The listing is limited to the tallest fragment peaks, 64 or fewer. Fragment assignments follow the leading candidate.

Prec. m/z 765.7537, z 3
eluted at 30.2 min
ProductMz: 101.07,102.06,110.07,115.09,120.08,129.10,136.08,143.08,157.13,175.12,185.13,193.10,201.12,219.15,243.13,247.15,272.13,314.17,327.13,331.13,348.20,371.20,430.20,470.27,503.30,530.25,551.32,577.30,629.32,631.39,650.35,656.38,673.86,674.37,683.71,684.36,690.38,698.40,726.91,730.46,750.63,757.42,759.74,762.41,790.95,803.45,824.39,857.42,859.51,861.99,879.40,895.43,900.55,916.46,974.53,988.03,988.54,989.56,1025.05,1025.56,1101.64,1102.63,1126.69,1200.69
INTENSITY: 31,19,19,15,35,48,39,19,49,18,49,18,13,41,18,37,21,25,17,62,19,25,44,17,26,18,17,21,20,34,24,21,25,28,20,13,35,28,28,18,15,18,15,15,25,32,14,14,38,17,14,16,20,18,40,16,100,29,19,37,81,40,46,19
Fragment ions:
101.07  immonium Q
102.06  immonium E
120.08  immonium F
136.08  immonium Y
175.12  y(1)
219.15  a(2)
247.15  b(2)
348.20  b(3)
577.30  y(5)
683.71  y(17)^3
690.38  y(6)
759.74  parent-H2O^3
974.53  y(16)^2
1025.05  y(17)^2
1025.56  y(17)^2 isotope
Matches:
#1 FVTPELKEYEQKILTAETR: fairly confident, 90%
Elemental formula: C104H167N25O33
Precursor error: +10.2 ppm
Explained intensity: 24%
Bond coverage: 5 of 18
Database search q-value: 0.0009
Protein: DNA mismatch repair protein MutS (mutS, A0A8S0WGJ1)
Position in protein: 489-507
Taxon: Acididesulfobacillus acetoxydans
Measured neutral mass: 2294.239 Da
Residues whose order the peaks leave open: F1-V2, P4-I13, T15-T18

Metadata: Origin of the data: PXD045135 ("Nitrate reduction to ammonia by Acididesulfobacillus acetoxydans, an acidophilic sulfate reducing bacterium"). Derived from Acididesulfobacillus acetoxydans. Experimental condition: strain: DSM 29876; material: cells; medium: anoxic basal medium with glycerol and yeast extract; time: mid-exponential phase; treatment: sulfate as electron acceptor (20 mM sulfate). Enzyme: trypsin. Acquired on Orbitrap Exploris 480 with HCD.